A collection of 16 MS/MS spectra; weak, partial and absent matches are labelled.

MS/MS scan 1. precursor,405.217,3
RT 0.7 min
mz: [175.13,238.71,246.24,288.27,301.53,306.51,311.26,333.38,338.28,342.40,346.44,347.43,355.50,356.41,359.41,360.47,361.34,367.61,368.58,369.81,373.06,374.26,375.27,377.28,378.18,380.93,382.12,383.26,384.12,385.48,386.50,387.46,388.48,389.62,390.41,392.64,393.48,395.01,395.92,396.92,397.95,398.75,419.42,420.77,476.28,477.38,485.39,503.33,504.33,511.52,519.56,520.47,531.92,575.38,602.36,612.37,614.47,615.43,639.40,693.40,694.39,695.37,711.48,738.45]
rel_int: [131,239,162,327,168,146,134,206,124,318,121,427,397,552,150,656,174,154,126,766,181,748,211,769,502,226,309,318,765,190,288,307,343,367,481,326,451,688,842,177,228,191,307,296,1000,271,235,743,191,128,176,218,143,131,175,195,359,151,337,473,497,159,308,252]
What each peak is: {"y1": 175.13, "y2": 246.24, "y5++": 301.53, "b6++ or y9+++": 356.41, "y3": 374.26, "y3 iso1": 375.27, "b7++": 420.77, "y4": 503.33, "y4 iso1": 504.33, "b9++": 520.47, "y5": 602.36, "b5": 612.37, "b6": 711.48}
Potential peptides:
1) M[Oxidation]LHLTVEQAR	toss-up
2) MLH[Oxidation]LTVEQAR	long shot
Positional isomers that this scan does not fully resolve.

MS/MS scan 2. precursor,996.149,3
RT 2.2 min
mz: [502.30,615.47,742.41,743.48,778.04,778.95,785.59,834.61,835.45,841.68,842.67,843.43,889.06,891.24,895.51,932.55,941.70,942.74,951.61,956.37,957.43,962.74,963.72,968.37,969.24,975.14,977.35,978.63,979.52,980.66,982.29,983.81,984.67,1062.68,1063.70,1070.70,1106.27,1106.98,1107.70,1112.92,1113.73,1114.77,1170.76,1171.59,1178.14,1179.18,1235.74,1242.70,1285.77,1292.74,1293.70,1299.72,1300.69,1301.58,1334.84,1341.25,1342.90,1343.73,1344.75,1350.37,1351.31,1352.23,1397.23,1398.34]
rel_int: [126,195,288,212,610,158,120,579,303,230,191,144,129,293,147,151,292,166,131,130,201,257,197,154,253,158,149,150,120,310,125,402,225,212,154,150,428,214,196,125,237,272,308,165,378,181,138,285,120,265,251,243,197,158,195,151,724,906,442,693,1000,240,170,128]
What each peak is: {"y4 or b4": 502.30, "y5": 615.47, "y8": 980.66, "y19++": 1070.70, "b23++": 1299.72, "y24++": 1351.31}
Potential peptides:
1) VWTDEESNQTIIAGM[Dioxidation]GELHLDIIVDR	likely

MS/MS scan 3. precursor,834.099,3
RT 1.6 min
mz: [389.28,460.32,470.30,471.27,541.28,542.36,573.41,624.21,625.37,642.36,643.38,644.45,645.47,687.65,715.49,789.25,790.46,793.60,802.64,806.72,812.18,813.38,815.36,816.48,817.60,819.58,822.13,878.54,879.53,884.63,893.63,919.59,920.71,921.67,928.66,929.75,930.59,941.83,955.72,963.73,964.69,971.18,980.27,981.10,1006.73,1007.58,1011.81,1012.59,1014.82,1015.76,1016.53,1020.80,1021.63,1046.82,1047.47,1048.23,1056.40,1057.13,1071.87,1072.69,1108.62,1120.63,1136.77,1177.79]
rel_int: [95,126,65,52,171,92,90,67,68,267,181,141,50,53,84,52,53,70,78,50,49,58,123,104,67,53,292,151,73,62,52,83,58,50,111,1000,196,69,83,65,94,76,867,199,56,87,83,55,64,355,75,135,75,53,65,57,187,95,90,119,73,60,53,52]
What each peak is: {"y3": 389.28, "y4": 460.32, "b4": 470.30, "b5": 541.28, "y5": 573.41, "b6": 642.36, "y6": 644.45, "y6 iso1": 645.47, "y7": 715.49, "y8": 878.54, "y8 iso1": 879.53, "b18-H2O++": 919.59, "b18++": 928.66, "y18++": 929.75, "y19++": 980.27, "y9": 1007.58, "y20++": 1015.76, "b20++": 1020.80, "b21++": 1056.40, "y10": 1108.62}
Potential peptides:
1) DIQLATPPQVGEAATEYAALAELK as its M+1 isotope	toss-up
2) DIQLATPPQ[Deamidated]VGEAATEYAALAELK	toss-up
The extra dalton could be deamidation or an isotope peak.

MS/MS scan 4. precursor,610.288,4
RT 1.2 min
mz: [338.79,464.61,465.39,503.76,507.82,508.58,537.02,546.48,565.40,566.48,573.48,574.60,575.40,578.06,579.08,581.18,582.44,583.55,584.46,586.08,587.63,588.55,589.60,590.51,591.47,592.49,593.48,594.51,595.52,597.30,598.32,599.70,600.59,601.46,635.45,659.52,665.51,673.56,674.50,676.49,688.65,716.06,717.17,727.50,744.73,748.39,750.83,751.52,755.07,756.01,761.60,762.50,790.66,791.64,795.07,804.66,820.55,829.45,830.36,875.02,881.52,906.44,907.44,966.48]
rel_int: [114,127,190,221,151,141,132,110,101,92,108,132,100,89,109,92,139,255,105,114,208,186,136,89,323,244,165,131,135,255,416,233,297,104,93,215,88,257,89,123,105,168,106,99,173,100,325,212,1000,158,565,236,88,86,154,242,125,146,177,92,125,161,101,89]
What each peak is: {"y12++": 673.56, "y6": 676.49, "y13++": 755.07, "y14++": 804.66, "b8": 830.36, "b16++": 881.52}
Potential peptides:
1) N[Deamidated]EQDGGDLVYFQGHISPGIYAR as its M+1 isotope	toss-up
2) NEQ[Deamidated]DGGDLVYFQGHISPGIYAR as its M+1 isotope	long shot

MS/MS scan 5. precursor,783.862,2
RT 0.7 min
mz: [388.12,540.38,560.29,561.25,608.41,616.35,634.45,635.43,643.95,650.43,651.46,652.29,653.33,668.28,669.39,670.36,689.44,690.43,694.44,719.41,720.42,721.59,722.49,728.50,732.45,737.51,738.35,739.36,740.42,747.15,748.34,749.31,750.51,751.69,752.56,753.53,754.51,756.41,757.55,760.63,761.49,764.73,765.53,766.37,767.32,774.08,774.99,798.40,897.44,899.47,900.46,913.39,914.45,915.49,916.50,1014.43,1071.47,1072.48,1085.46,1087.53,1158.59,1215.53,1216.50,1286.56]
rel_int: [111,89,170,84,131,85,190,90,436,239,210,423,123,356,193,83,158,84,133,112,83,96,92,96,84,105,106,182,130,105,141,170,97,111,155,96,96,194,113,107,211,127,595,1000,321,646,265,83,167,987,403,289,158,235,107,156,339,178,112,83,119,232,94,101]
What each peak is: -
Potential peptides: no reliable match

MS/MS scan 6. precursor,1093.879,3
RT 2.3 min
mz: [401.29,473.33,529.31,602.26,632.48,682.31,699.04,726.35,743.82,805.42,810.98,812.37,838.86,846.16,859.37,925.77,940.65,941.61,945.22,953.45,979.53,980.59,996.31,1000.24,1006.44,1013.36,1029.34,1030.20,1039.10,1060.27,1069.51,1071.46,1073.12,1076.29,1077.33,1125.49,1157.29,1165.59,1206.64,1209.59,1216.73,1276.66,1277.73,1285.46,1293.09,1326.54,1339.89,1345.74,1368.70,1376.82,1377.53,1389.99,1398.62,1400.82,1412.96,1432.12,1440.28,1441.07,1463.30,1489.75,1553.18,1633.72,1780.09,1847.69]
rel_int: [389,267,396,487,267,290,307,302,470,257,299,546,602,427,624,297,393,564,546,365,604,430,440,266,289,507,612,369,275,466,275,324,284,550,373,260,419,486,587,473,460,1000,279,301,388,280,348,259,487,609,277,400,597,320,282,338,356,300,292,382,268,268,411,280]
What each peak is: {"y3": 401.29, "y8++": 473.33, "b5": 529.31, "b7-NH3": 682.31, "b8": 812.37, "b9": 940.65, "b18++": 953.45, "b10": 1069.51, "b11": 1216.73, "y11": 1276.66, "y11 iso1": 1277.73, "y26++ or b27++": 1440.28, "y27++": 1489.75, "b29++": 1553.18, "b17": 1847.69}
Potential peptides:
1) [Acetyl]-AGMVQGLLQEFSLSSQEGVALM[Oxidation]C[Carbamidomethyl]LAEALLR	toss-up

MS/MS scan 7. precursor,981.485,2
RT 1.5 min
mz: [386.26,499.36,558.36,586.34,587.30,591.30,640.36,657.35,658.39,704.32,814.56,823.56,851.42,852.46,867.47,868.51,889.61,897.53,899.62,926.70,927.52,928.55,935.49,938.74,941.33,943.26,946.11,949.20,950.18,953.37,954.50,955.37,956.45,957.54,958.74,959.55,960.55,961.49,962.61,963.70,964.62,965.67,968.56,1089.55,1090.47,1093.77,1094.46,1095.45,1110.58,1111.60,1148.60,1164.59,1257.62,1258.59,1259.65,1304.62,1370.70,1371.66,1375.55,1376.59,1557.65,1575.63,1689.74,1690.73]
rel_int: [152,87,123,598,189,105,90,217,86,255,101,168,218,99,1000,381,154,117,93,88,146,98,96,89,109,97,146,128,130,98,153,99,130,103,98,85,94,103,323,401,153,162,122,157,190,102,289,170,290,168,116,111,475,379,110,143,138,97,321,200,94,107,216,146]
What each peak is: {"y3": 386.26, "y4": 499.36, "y5": 586.34, "y5 iso1": 587.30, "b5": 591.30, "y6-NH3": 640.36, "y6": 657.35, "y6 iso1": 658.39, "b6": 704.32, "y14++": 823.56, "b7": 851.42, "b7 iso1": 852.46, "y8": 867.47, "y8 iso1": 868.51, "b8-H2O": 961.49, "b9": 1094.46, "b9 iso1": 1095.45, "y10": 1110.58, "y10 iso1": 1111.60, "y11": 1257.62, "y11 iso1": 1258.59, "b11": 1304.62, "y12": 1370.70, "y12 iso1": 1371.66, "b12": 1375.55, "b12 iso1": 1376.59, "b14-H2O": 1557.65, "b14": 1575.63, "b15": 1689.74, "b15 iso1": 1690.73}
Potential peptides:
1) SDIQM[Oxidation]IFQDPLASLNPR as its M+1 isotope	very likely

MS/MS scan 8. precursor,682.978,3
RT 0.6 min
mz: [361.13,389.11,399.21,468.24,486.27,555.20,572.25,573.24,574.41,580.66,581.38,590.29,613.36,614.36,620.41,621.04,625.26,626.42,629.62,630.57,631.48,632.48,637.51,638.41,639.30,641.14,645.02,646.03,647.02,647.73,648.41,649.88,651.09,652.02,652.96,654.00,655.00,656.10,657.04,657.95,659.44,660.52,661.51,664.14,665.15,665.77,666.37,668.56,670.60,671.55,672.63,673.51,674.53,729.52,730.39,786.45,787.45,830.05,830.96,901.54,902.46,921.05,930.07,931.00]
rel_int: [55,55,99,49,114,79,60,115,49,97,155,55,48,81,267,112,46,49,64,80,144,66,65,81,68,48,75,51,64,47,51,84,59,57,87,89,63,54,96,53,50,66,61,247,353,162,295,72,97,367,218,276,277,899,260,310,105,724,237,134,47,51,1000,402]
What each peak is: {"b4": 389.11, "b6-NH3": 573.24, "b6-NH3 iso1": 574.41, "y10++ or b12++": 580.66, "b6": 590.29, "y5": 613.36, "y17+++": 620.41, "y11++": 631.48, "y18+++": 664.14, "y13++": 729.52, "y14++ or b8": 786.45, "y15++": 830.05, "y16++": 901.54, "y17++": 930.07}
Potential peptides:
1) GMGE[Methyl]SNPVTGNTC[Carbamidomethyl]DNVKPR	toss-up

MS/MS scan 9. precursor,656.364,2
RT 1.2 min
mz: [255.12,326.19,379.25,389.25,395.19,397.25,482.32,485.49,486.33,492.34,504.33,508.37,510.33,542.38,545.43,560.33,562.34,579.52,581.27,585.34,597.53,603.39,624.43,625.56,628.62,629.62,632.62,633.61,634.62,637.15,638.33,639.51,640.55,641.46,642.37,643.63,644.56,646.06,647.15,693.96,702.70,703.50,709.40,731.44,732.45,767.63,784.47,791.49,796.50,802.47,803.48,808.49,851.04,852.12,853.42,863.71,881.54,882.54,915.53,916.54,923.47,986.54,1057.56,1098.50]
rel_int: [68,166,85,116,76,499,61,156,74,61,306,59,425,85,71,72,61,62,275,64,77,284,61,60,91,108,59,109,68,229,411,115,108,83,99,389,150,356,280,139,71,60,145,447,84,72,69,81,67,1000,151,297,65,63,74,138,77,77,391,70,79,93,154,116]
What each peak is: {"b2": 255.12, "b3": 326.19, "b4-H2O": 379.25, "y3": 389.25, "b4": 397.25, "a5": 482.32, "b5-H2O": 492.34, "y4": 504.33, "b5": 510.33, "b6": 581.27, "y5-H2O": 585.34, "y5": 603.39, "b7": 709.40, "y6": 731.44, "y6 iso1": 732.45, "y7-H2O": 784.47, "b8-NH3": 791.49, "y7": 802.47, "y7 iso1": 803.48, "b8": 808.49, "y8": 915.53, "y8 iso1": 916.54, "b9": 923.47, "y9": 986.54, "y10": 1057.56}
Potential peptides:
1) [Delta:H(2)C(2)]-IDAALAQVDTLR	very likely

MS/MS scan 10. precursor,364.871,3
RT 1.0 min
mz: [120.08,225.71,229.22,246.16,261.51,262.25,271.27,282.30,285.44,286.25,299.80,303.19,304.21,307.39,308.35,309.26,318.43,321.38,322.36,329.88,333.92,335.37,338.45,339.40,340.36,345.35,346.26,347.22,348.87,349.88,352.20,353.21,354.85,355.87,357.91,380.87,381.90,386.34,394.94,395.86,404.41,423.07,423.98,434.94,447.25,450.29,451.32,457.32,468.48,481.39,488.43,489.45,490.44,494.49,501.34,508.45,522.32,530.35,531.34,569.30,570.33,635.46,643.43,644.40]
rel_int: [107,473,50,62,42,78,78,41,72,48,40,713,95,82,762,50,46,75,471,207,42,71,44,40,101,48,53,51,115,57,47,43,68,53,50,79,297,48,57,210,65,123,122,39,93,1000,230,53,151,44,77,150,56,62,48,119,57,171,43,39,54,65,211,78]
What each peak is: {"imm(F)": 120.08, "y4++": 225.71, "y2": 246.16, "y3": 303.19, "b5++": 322.36, "b6++": 395.86, "y4": 450.29, "y4 iso1": 451.32, "y8++": 468.48, "b4": 530.35, "b4 iso1": 531.34, "b5": 643.43, "b5 iso1": 644.40}
Potential peptides:
1) [Delta:H(2)C(2)]-MKPFIFGAR	likely

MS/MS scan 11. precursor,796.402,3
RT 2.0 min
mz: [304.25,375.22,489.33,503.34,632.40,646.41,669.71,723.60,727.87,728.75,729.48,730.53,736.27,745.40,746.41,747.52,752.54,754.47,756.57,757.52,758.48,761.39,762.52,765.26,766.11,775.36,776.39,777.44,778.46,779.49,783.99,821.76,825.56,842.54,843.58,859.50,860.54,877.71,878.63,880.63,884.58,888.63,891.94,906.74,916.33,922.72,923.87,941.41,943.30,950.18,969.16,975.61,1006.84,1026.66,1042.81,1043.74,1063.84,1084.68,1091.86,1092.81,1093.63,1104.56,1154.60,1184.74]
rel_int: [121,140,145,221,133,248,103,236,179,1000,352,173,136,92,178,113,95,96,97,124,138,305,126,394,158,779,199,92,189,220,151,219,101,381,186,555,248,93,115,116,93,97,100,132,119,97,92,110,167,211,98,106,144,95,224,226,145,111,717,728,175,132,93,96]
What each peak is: {"y2": 304.25, "y3": 375.22, "b4": 489.33, "y4": 503.34, "y5": 632.40, "b7": 746.41, "y13++": 765.26, "y6": 775.36, "y6 iso1": 776.39, "y14++": 821.76, "b8-NH3": 842.54, "b8-NH3 iso1": 843.58, "b8": 859.50, "b8 iso1": 860.54, "y7": 888.63, "y16++": 906.74, "b17++": 943.30, "y17++": 950.18, "y8": 975.61, "y18++ or b18++": 1006.84, "b19++": 1042.81, "y19++": 1063.84, "y9": 1104.56, "b11": 1184.74}
Potential peptides:
1) NFNLSGLLPEVVESIE[Methyl]EQAER	likely
2) NFNLSGLLPEVVESIEE[Methyl]QAER	long shot
Positional isomers that this scan does not fully resolve.

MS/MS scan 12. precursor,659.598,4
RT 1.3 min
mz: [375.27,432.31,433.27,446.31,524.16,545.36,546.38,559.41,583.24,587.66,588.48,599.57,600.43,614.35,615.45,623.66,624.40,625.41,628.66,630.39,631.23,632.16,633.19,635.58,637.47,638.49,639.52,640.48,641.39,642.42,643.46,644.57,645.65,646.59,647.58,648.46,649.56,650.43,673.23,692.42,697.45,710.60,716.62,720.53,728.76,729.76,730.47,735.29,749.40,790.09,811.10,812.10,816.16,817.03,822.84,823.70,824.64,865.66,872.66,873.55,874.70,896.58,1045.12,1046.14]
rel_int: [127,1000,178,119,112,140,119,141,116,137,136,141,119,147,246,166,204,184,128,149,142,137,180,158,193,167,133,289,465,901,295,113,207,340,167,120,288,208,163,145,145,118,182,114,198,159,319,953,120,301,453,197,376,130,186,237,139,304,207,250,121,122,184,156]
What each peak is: {"y3": 375.27, "y4": 432.31, "y4 iso1": 433.27, "y5": 545.36, "y7": 730.47}
Potential peptides:
1) LKDLPAITLDGH[Oxidation]QVEVC[Carbamidomethyl]ANIGTVR	long shot
2) LKDLP[Oxidation]AITLDGHQVEVC[Carbamidomethyl]ANIGTVR	long shot
Positional isomers that this scan does not fully resolve.

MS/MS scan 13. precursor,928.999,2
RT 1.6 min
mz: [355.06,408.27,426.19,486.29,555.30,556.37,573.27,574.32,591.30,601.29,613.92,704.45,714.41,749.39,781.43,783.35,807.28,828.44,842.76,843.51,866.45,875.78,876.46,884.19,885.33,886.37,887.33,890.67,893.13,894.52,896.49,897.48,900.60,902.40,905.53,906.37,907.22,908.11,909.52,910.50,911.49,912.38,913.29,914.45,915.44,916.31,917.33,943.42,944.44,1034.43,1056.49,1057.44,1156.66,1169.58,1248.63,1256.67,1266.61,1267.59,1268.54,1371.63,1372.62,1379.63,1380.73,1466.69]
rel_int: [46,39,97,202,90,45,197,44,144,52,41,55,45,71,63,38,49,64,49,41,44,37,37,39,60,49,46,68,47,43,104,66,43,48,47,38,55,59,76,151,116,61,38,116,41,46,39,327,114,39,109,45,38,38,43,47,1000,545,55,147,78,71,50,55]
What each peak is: {"y4": 486.29, "b6-H2O": 573.27, "b6-H2O iso1": 574.32, "b6": 591.30, "y5": 601.29, "y6": 714.41, "b8-H2O": 783.35, "y7": 828.44, "b9-H2O": 896.49, "b9-H2O iso1": 897.48, "b9": 914.45, "b9 iso1": 915.44, "y8": 943.42, "y8 iso1": 944.44, "y9": 1056.49, "y9 iso1": 1057.44, "y10": 1169.58, "y11-H2O": 1248.63, "b12": 1256.67, "y11": 1266.61, "y11 iso1": 1267.59, "b13": 1371.63, "b13 iso1": 1372.62, "y12": 1379.63, "y12 iso1": 1380.73, "y13": 1466.69}
Potential peptides:
1) TAAFSLPLLN[Deamidated]NLDPELK	very likely
2) TAAFSLPLLNN[Deamidated]LDPELK	long shot
Positional isomers that this scan does not fully resolve.

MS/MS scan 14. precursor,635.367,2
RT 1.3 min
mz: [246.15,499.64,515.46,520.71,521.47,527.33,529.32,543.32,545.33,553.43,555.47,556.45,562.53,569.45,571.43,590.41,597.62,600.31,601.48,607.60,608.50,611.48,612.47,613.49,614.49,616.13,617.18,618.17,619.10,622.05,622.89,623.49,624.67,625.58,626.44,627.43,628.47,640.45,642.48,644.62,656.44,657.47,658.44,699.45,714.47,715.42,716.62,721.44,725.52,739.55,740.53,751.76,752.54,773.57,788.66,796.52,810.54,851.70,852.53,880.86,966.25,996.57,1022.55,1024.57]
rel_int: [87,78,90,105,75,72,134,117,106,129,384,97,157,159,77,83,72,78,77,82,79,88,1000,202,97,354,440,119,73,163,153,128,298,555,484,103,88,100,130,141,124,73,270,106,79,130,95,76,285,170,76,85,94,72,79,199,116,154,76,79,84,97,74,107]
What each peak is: {"y2": 246.15, "b5-H2O": 527.33, "b5": 545.33, "y5": 555.47, "y5 iso1": 556.45, "y6": 612.47, "y6 iso1": 613.49, "b6-H2O": 640.45, "b6": 658.44, "b7": 715.42, "y7": 725.52, "y8": 796.52, "b10": 1024.57}
Potential peptides:
1) ASIW[Oxidation]ALGPLVAR	very likely

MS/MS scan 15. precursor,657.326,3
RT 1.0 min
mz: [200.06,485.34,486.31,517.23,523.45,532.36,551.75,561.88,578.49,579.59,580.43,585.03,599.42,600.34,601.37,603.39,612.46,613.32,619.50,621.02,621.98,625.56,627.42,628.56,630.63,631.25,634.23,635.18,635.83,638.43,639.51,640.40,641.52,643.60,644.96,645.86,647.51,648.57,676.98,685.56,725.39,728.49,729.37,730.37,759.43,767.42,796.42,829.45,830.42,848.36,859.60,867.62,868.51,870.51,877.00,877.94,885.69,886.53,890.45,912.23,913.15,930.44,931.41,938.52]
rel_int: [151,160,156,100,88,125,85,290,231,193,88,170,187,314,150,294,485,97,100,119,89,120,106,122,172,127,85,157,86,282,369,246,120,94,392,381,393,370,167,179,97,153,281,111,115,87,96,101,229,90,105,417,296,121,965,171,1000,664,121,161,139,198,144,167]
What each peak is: {"b2": 200.06, "y4": 485.34, "y5": 600.34, "y5 iso1": 601.37, "b13-H2O++": 612.46, "b7": 725.39, "y6": 729.37, "y6 iso1": 730.37, "b8": 796.42, "y7": 830.42, "b17++": 848.36, "b9": 867.62, "b9 iso1": 868.51, "y17++": 885.69, "b10": 938.52}
Potential peptides:
1) AQPDLAEAAATTTEN[Deamidated]PLQK	likely
2) AQPDLAEAAATTTENPLQ[Deamidated]K	long shot
Positional isomers that this scan does not fully resolve.

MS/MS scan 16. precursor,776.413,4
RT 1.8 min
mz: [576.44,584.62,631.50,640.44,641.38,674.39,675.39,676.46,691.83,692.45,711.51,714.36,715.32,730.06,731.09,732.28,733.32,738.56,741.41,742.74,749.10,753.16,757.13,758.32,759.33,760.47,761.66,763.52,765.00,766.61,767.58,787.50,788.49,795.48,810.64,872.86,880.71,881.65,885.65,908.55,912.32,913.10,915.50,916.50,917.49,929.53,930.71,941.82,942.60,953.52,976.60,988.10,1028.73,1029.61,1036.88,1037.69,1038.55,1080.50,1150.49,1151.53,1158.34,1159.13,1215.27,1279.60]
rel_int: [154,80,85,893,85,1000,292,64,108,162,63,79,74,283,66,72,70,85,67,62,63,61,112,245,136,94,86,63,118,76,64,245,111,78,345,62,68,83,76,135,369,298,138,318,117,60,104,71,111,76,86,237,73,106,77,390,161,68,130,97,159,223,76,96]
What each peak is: {"b11++": 576.44, "b12++": 640.44, "y6": 674.39, "y6 iso1": 675.39, "b14++": 738.56, "b15-H2O++": 765.00, "y7": 787.50, "y7 iso1": 788.49, "y17++": 912.32, "y8": 916.50, "y8 iso1": 917.49, "b18++ or y26+++": 930.71, "y18++": 976.60, "b19++": 988.10, "y9": 1029.61, "b20++": 1037.69, "b10": 1080.50, "b23++": 1215.27, "b12": 1279.60}
Potential peptides:
1) VITDVHEASQAQPVADVVDVIQ[Deamidated]LPAFLAR	likely
2) VITDVHEASQAQPVADVVDVIQLPAFLAR as its M+1 isotope	long shot

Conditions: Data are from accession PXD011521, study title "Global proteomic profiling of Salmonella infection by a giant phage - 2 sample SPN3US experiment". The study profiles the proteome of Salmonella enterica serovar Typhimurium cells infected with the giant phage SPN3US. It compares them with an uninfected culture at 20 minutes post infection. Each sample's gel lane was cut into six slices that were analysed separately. The digest was prepared with trypsin. These spectra were measured on LTQ Orbitrap Velos. MS2 resolution: low (0.5 m/z tolerance).